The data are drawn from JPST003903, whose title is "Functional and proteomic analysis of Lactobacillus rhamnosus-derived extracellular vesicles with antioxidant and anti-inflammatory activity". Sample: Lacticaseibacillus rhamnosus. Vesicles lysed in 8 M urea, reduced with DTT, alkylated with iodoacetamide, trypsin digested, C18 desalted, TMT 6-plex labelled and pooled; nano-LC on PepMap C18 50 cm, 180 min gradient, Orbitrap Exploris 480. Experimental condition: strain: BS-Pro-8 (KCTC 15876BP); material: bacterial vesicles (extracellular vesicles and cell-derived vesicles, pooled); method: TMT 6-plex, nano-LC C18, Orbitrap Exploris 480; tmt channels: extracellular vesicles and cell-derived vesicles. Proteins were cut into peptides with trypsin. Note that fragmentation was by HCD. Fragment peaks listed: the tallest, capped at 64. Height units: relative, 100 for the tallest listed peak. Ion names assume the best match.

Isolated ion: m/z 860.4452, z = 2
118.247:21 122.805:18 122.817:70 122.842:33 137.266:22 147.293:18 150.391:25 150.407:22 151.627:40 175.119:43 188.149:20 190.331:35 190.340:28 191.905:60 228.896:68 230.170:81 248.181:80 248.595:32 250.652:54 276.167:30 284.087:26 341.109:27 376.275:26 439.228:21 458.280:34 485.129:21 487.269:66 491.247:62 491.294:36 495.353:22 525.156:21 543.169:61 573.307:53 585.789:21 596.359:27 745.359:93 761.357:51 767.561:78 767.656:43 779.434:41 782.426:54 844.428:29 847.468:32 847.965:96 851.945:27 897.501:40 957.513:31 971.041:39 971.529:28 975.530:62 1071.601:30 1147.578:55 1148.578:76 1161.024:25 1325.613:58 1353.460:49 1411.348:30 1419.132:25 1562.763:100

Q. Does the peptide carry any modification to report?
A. The answer is yes: a TMT 6/10/11-plex tag on the N-terminus and deamidation on N2.

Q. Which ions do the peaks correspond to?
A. y(1)+ +R = 175.12, y(2)+ +T = 276.17, y(8)+ = 975.53, y(10)+ +GD = 1147.58, b(2)+ +[TMT6plex]-LN[Deamidated] = 458.28, b(3)+ +D = 573.31, b(5)+ +GD = 745.36, b(6)+ +V = 844.43, b(7)+ +L = 957.51, whole tag = 230.17, y(10)+ M+1 = 1148.58

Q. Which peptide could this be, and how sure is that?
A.
#1 [TMT6plex]-LN[Deamidated]DGDVLLMENTR, 0.95

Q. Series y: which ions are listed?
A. y1, y2, y8 and y10.

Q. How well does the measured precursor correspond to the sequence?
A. A theoretical m/z of 860.4429 puts the error at +2.7 ppm.